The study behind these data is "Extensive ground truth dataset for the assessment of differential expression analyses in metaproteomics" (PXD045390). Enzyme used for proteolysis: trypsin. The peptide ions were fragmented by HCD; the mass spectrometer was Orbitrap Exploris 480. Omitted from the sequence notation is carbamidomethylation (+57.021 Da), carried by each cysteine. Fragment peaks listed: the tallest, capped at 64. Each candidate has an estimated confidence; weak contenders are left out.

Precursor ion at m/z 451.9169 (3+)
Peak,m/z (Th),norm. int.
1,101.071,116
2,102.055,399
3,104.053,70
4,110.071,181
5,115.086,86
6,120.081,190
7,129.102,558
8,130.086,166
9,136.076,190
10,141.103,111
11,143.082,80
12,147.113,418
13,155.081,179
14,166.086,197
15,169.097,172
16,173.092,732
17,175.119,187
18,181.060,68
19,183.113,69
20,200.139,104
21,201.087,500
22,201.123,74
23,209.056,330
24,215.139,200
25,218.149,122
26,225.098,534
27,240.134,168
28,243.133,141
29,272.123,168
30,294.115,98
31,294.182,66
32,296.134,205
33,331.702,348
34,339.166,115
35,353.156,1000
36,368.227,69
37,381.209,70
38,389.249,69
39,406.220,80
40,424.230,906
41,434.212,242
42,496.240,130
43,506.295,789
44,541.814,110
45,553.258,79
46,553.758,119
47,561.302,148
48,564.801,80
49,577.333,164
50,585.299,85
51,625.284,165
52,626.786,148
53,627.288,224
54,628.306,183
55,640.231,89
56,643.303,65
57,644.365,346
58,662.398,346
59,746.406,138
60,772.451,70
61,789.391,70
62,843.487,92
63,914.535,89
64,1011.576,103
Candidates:
  AEAAPAAKPALTDK | 99%
PTMs: none; Molecular formula: C59H100N16O20; Precursor mass error: -0.8 ppm; Backbone bonds with an ion: 8 of 13; Measured neutral mass: 1352.729 Da; Residues whose order the peaks leave open: A1-E2, P9-D13
What each peak is:
* 102.055 = E immonium
* 129.102 = y1-H2O
* 130.086 = y1-NH3
* 147.113 = y1
* 173.092 = a2
* 201.087 = b2
* 240.134 = int AAP
* 272.123 = b3
* 368.227 = int PAAK
* 506.295 = y10++
* 541.814 = y11++
* 577.333 = y12++
* 644.365 = y6
* 772.451 = y7
* 843.487 = y8
* 914.535 = y9
* 1011.576 = y10